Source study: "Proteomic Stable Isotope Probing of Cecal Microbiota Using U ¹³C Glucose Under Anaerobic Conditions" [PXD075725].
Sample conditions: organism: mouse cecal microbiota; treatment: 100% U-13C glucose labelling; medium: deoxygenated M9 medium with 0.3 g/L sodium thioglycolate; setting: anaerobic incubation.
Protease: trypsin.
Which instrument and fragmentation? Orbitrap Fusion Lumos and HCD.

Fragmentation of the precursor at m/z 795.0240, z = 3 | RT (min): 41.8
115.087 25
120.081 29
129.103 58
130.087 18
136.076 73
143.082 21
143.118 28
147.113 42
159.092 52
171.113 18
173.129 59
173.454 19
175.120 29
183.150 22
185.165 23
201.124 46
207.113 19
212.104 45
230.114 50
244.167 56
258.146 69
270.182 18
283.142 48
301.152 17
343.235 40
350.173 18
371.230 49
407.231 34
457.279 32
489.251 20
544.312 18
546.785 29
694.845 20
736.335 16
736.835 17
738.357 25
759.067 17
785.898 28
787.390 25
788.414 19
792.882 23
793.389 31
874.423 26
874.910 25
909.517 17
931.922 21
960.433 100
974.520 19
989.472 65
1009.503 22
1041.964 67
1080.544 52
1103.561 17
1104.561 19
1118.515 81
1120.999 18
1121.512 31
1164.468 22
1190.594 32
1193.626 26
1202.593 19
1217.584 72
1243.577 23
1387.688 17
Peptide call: AASAYGDYINNPNHFTEDEVR, 99%
Modified residues: none
Molecular formula: C103H147N29O37
Share of listed intensity explained: 31%
Backbone bonds with an ion: 9 of 20
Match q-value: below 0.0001
Observed mass: 2382.050 Da
Residues the ladder does not order: D7-Y8, P12-V20
Fragment assignments: 960.433: y16^2; 136.076: immonium Y; 1041.964: y17^2; 230.114: b3; 283.142: b4-18; 212.104: b3-18; 793.389: y13^2 13C; 120.081: immonium F; 175.120: y1; 115.087: a2; 1243.577: y10; 792.882: y13^2; 143.082: b2; 931.922: y15^2; 1120.999: y19^2; 736.835: y12^2 13C; 301.152: b4; 736.335: y12^2